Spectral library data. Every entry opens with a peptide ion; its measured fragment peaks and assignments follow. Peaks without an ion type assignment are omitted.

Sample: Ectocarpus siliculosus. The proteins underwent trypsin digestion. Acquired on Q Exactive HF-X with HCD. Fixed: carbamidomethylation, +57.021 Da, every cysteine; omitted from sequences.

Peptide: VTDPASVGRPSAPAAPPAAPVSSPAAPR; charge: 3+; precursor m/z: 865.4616
1713.898;3 b19
1377.713;50 b15
1359.724;2 y15
1349.719;12 a15
1306.676;5 b14
1288.689;1 y14
1217.663;20 y13
1197.636;3 y26^2
1140.120;8 y25^2
1138.588;5 b12
1120.610;28 y12
1056.068;2 y23^2
1023.553;7 y11
1012.555;2 y22^2
963.022;5 y21^2
952.521;10 y10
881.483;53 y9
857.451;3 b19^2
848.449;3 b19-H2O^2
821.934;2 b18^2
784.432;3 y8
737.887;3 b16^2
689.360;4 b15^2
685.362;9 y7
653.840;2 b14^2
652.329;2 b7-H2O
644.851;2 y14^2
609.335;100 y13^2
598.330;3 y6
580.314;2 y6-H2O
560.808;6 y12^2
511.300;4 y5
476.762;2 y10^2
466.231;3 b5-H2O
441.246;7 y9^2
337.187;18 int PAAP
316.149;2 b3
298.140;3 b3-H2O
266.150;8 int APP
256.127;1 int PAS
240.134;6 int APA
201.123;2 b2
197.129;2 int PV
195.113;2 int PP
Estimated confidence: secure

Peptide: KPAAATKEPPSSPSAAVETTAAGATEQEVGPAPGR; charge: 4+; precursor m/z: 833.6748
1340.667;17 y14 isotope
1339.663;16 y14
1268.624;32 y13
1250.615;13 y13-H2O
1211.607;20 y12
1147.092;7 b25^2
1140.566;29 y11
1096.562;18 b24^2
1061.044;13 b23^2
1039.517;23 y10
1032.536;22 b22^2
1022.492;14 y10-NH3
997.016;20 b21^2
988.011;13 b21-H2O^2
961.494;9 b20^2
952.491;19 b20-H2O^2
910.475;29 y9
901.966;10 b19-H2O^2
893.775;7 b28^3
860.448;34 b18^2
797.449;13 b8
795.928;43 b17^2
782.417;27 y8
746.393;41 b16^2
710.873;11 b15^2
653.373;41 y7
554.305;100 y6
497.283;50 y5
329.193;74 y3
258.109;12 int EQ
Estimated confidence: secure

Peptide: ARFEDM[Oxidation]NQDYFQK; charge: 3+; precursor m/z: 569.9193
1123.450;8 b9
942.430;9 y7
880.363;11 b7
828.390;10 y6
816.366;9 b7-CH4SO
811.363;16 y6-NH3
766.318;33 b6
700.330;47 y5
619.283;100 b5
601.274;12 b5-H2O
585.303;39 y4
553.714;9 b9-NH3^2
504.260;33 b4
476.262;8 a4
440.685;8 b7^2
422.239;35 y3
383.664;8 b6^2
375.210;9 b3
279.097;10 int DY
276.135;17 int FQ
275.171;33 y2
258.144;49 y2-NH3
257.160;22 y2-H2O
251.103;8 int DY-CO
228.146;21 b2
211.119;20 b2-NH3
147.113;59 y1
136.076;57 imm. Y
130.086;39 y1-NH3
129.102;70 y1-H2O
120.081;72 imm. F
Estimated confidence: secure

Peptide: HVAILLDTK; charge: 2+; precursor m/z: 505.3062
872.547;12 y8
773.477;36 y7
762.452;14 b7
755.464;3 y7-H2O
702.440;4 y6
647.422;4 b6
589.356;9 y5
534.340;14 b5
476.272;10 y4
421.256;17 b4
411.295;3 int AILL
397.281;3 int VAIL
393.261;3 a4
363.188;15 y3
342.203;7 int LLD
308.172;15 b3
298.213;14 int AIL
290.161;14 b3-H2O
284.196;4 int VAI
248.161;72 y2
237.135;71 b2
230.150;12 y2-H2O
229.119;3 int LD
227.175;3 int IL
209.140;100 a2
185.129;9 int AI
157.134;5 int AI-CO
147.113;27 y1
130.087;12 y1-NH3
129.103;38 y1-H2O
110.072;79 imm. H
101.108;3 imm. K
86.097;31 imm. L/I
84.082;15 imm. K-NH3
74.061;7 imm. T
72.082;10 imm. V
Estimated confidence: secure

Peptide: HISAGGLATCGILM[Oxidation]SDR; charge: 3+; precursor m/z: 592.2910
1068.494;18 y9
1025.479;27 b11
967.435;33 y8
903.435;30 y8-CH4SO
807.402;77 y7
790.415;21 b9-H2O
743.404;63 y7-CH4SO
707.386;60 b8
637.291;86 y5
636.347;100 b7
573.300;53 y5-CH4SO
523.262;73 b6
460.212;24 y4-CH4SO
377.178;33 y3
251.150;39 b2
223.156;37 a2
175.119;49 y1
133.043;29 imm. C(cam)
Estimated confidence: secure

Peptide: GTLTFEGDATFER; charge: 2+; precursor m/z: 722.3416
1172.533;46 y10
1071.470;67 y9
924.405;70 y8
795.364;71 y7
623.312;32 y5
355.199;23 b4-H2O
334.142;50 int FEG
254.149;44 b3-H2O
175.119;53 y1
120.081;100 imm. F
102.056;25 imm. E
Estimated confidence: secure